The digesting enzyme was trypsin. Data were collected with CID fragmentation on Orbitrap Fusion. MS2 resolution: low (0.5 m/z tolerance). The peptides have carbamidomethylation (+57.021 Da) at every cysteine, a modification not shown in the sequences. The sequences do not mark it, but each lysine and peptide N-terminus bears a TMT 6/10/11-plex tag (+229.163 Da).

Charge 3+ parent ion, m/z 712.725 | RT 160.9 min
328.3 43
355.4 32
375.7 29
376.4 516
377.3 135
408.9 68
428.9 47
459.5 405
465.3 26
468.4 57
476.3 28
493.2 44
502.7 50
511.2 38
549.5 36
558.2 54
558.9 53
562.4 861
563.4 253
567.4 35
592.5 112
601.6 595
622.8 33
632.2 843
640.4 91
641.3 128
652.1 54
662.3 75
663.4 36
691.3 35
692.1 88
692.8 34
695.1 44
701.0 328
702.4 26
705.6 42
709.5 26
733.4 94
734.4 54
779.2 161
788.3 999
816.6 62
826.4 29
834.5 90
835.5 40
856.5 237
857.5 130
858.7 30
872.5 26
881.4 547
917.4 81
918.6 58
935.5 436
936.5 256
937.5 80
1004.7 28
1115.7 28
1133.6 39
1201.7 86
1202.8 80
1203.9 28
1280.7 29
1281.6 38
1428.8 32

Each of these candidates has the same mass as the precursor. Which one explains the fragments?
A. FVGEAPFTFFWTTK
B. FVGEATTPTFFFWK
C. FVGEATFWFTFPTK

B, i.e. FVGEATTPTFFFWK. Number of matched b and y ions: 6 for A, 18 for B and 8 for C.

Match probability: 99%
Ions assigned: 376.4: y1+, 562.4: y2+, 709.5: y3+, 355.4: y3++, 856.5: y4+, 428.9: y4++, 1201.7: y7+, 601.6: y7++, 652.1: y8++, 702.4: y9++, 476.3: b2+, 662.3: b4+, 733.4: b5+, 834.5: b6+, 935.5: b7+, 468.4: b7++, 1133.6: b9+, 567.4: b9++, 1280.7: b10+, 641.3: b10++, 788.3: b12++, 881.4: b13++, 592.5: y7-H2O++, 459.5: b7-H2O++, 1115.7: b9-H2O+, 632.2: b10-H2O++, 779.2: b12-H2O++, 563.4: y2+ isotope, 663.4: b4+ isotope, 734.4: b5+ isotope, 835.5: b6+ isotope, 857.5: y4+ isotope, 936.5: b7+ isotope, 1202.8: y7+ isotope